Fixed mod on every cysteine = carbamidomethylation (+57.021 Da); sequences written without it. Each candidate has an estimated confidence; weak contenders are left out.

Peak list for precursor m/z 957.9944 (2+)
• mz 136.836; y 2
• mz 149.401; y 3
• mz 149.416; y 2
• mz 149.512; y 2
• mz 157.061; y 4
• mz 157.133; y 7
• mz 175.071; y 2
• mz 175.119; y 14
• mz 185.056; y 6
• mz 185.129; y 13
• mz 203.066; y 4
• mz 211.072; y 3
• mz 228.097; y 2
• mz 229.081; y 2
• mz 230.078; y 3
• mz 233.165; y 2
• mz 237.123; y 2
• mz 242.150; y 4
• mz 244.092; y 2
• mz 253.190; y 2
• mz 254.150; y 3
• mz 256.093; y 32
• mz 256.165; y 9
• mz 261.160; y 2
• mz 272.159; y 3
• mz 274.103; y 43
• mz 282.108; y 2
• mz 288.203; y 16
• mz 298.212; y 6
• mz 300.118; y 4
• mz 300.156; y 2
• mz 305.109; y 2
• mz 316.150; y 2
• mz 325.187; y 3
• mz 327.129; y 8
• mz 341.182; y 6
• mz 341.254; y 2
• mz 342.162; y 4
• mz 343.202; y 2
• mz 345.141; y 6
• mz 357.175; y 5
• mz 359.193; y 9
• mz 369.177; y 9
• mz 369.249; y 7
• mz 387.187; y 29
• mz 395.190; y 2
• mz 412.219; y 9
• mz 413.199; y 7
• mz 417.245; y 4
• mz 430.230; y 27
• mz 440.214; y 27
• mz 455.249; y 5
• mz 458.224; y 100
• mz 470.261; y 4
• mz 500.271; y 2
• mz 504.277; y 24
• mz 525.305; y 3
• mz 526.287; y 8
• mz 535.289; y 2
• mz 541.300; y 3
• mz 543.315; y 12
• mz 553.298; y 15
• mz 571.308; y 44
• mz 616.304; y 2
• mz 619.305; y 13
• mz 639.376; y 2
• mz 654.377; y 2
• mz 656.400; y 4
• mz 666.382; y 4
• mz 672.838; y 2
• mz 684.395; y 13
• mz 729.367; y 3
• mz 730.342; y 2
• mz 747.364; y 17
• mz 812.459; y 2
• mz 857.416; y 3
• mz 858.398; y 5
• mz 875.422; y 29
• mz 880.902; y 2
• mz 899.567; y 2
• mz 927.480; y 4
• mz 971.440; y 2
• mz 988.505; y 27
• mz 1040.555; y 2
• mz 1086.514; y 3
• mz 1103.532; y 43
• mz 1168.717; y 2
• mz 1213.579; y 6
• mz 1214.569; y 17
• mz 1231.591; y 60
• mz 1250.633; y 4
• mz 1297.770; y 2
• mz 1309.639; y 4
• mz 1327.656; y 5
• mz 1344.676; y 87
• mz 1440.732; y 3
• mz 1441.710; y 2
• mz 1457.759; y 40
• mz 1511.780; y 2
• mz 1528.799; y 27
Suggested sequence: N[+0.9840]SALAILQDIQQDSEIR
Estimated probability: 99%
Lower-ranked matches: nothing close
Mods: deamidation on N1 | Formula: C80H135N23O31 | Calculated monoisotopic mass: 1913.9694 Da | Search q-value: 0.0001 | Taxon: Psylliodes chrysocephalus | Neutral mass: 1913.974 Da | Residues the ladder does not order: N1-S2
Peak labels:
- b5, 458.224
- y11, 1344.676
- y10, 1231.591
- b6, 571.308
- y9, 1103.532
- b3, 274.103
- y12, 1457.759
- b3-18, 256.093
- b4, 387.187
- y7, 875.422
- a5, 430.230
- b5-18, 440.214
- y13, 1528.799
- y8, 988.505
- y4, 504.277
- y6, 747.364
- y10-17, 1214.569
- y2, 288.203
- b6-18, 553.298
- y1, 175.119
- int(AL), 185.129
- b7, 684.395
- y5, 619.305
- a6, 543.315
- b4-18, 369.177
- a4, 359.193
- int(ALA), 256.165
- int(AL-28), 157.133
- int(ALAI), 369.249
- int(LAI), 298.212
- y10-18, 1213.579
- b2-18, 185.056
- int(LQD), 357.175
- y11-17, 1327.656
- y7-17, 858.398
- y3, 417.245
- b9, 927.480
- int(ILQD), 470.261
- a7, 656.400
- b7-18, 666.382
- int(LQ), 242.150
- b2, 203.066
- y12-17, 1440.732
- int(SAL-18), 254.150
- y7-18, 857.416
- int(SAL), 272.159
- y9-17, 1086.514
- y13-17, 1511.780
- y11^2, 672.838
- y6-17, 730.342
- int(QD), 244.092
- a2, 175.071
- b10, 1040.555
- y10^2, 616.304

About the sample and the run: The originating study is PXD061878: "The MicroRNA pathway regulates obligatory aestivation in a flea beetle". Sample: Psylliodes chrysocephalus. Sample conditions: material: whole body, adult females (pool of 4). Enzyme used for proteolysis: trypsin. Acquired on Q Exactive with HCD.